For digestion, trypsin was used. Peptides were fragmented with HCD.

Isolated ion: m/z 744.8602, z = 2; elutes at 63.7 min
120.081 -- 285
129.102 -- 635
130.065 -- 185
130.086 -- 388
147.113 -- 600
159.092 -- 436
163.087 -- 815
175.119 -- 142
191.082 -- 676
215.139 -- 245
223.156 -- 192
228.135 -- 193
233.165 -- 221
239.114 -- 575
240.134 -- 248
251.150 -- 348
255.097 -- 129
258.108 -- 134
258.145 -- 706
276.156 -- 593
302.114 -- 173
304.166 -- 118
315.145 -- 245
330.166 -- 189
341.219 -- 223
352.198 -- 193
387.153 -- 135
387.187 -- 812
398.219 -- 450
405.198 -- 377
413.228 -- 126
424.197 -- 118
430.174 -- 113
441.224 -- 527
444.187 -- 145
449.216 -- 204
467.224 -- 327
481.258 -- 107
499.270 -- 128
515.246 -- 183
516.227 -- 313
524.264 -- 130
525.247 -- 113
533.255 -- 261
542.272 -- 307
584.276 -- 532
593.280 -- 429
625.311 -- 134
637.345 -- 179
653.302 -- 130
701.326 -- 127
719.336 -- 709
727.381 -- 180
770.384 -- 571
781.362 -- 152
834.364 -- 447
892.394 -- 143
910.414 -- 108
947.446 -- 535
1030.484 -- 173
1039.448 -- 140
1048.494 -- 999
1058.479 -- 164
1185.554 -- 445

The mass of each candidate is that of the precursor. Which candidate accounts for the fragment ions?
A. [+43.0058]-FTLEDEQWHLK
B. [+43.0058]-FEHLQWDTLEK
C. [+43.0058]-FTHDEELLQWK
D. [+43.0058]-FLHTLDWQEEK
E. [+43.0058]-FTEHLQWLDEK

Option: D; peptide: [+43.0058]-FLHTLDWQEEK. The b and y ions that match come to 2 for A, 3 for B, 2 for C, 15 for D and 3 for E.

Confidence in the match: 0.99
Matched peaks:
  120.081 immonium F
  129.102 y1-H2O
  130.086 y1-NH3
  147.113 y1
  159.092 immonium W
  163.087 a1
  191.082 b1
  215.139 internal TL
  223.156 internal LH-CO
  239.114 internal HT
  251.150 internal LH
  258.108 internal QE
  258.145 y2-H2O
  276.156 y2
  302.114 internal DW
  304.166 b2
  315.145 internal WQ
  330.166 internal TLD
  352.198 internal LHT
  387.153 internal QEE
  387.187 y3-H2O
  405.198 y3
  413.228 a3
  430.174 internal DWQ
  441.224 b3
  444.187 internal WQE
  467.224 internal HTLD
  515.246 y4-H2O
  516.227 y4-NH3
  524.264 b4-H2O
  533.255 y4
  542.272 b4
  584.276 y9-H2O²⁺
  593.280 y9²⁺
  637.345 b5-H2O
  701.326 y5-H2O
  719.336 y5
  770.384 b6
  834.364 y6
  947.446 y7
  1030.484 y8-H2O
  1048.494 y8
  1185.554 y9